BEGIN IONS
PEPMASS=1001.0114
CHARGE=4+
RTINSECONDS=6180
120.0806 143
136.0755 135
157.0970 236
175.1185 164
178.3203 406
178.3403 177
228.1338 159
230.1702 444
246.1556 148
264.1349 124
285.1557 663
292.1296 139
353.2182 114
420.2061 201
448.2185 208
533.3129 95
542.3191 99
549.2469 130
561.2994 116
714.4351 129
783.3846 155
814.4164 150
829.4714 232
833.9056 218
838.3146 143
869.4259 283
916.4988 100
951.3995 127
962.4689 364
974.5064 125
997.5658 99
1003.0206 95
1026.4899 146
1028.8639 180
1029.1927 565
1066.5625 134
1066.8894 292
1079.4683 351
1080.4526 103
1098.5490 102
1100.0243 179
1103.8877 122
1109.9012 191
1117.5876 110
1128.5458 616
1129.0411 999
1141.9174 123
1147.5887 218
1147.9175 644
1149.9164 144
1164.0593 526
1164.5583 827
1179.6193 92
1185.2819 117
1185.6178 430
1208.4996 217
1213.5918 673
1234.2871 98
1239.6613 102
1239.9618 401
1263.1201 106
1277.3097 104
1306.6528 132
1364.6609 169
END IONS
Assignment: GVQYLNEIK[TMT6plex]DSVVAGFQWATK[TMT6plex]EGALC[Carbamidomethyl]EENMR, 99%
Modifications: a TMT 6/10/11-plex tag on K9, a TMT 6/10/11-plex tag on K21 and carbamidomethylation on C26 | Elemental formula: C170[13C]8H280N44[15N]2O54S2 | Matched intensity: 76% | Protein: Elongation factor 2 (EEF2, P13639)
Peak assignments: immonium F = 120.08; immonium Y = 136.08; b2 = 157.10; y1 = 175.12; VQ internal = 228.13; tag ion = 230.17; QY-CO internal = 264.13; b3 = 285.16; QY internal = 292.13; y3 = 420.21; b4 = 448.22; y4 = 549.25; b5 = 561.30; NEIK[TMT6plex] internal = 714.44; y11++ = 783.38; y12++ = 833.91; y6 = 838.31; y13++ = 869.43; y7 = 951.40; y14++ = 962.47; y15++ = 1026.49; y23+++ = 1028.86; y23+++ 13C = 1029.19; y24+++ = 1066.56; y24+++ 13C = 1066.89; y9 = 1079.47; y16++ = 1100.02; y17++ = 1128.55; y17++ 13C = 1129.04; y26+++ = 1147.59; y26+++ 13C = 1147.92; y18++ = 1164.06; y18++ 13C = 1164.56; y27+++ = 1185.28; y27+++ 13C = 1185.62; y10 = 1208.50; y19++ = 1213.59; y20++ = 1263.12; y21++ = 1306.65

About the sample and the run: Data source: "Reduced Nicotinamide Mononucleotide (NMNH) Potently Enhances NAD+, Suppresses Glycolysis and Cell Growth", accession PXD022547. The analysed material came from Homo sapiens. Enzyme used for proteolysis: trypsin. The measurements used Orbitrap Fusion Lumos as the mass spectrometer and HCD for fragmentation.